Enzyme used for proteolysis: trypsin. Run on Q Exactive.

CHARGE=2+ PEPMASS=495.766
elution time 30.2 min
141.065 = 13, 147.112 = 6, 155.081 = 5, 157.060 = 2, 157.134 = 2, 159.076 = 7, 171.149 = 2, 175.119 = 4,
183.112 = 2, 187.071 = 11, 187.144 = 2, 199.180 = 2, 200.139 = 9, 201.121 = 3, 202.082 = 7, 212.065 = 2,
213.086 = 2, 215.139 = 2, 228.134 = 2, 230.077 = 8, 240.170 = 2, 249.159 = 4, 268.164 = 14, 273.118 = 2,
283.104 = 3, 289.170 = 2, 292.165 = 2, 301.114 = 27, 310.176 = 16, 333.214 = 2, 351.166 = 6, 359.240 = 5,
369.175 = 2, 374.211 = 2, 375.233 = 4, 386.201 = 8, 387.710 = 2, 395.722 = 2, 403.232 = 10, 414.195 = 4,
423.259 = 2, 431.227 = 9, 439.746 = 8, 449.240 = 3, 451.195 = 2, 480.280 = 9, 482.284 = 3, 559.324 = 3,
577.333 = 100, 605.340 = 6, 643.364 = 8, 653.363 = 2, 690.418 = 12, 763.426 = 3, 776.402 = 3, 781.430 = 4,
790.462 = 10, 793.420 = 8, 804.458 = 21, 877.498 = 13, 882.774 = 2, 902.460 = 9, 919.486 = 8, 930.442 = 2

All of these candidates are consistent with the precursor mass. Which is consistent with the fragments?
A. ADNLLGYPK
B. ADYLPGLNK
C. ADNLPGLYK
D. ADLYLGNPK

Answer: C, ADNLPGLYK. How many b and y ions match? 9 for A, 4 for B, 12 for C and 4 for D.

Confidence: 99%
Ion assignments:
m/z 147.112: y1
m/z 310.176: y2
m/z 423.259: y3
m/z 480.280: y4
m/z 577.333: y5
m/z 289.170: y5^2
m/z 690.418: y6
m/z 804.458: y7
m/z 919.486: y8
m/z 187.071: b2
m/z 301.114: b3
m/z 414.195: b4
m/z 292.165: y2-18
m/z 902.460: y8-17
m/z 283.104: b3-18
m/z 159.076: a2
m/z 273.118: a3
m/z 386.201: a4
m/z 155.081: int(PG)
m/z 200.139: int(NL-28)
m/z 202.082: int(DN-28)
m/z 228.134: int(NL)
m/z 230.077: int(DN)
m/z 268.164: int(LPG)
m/z 431.227: int(PGLY)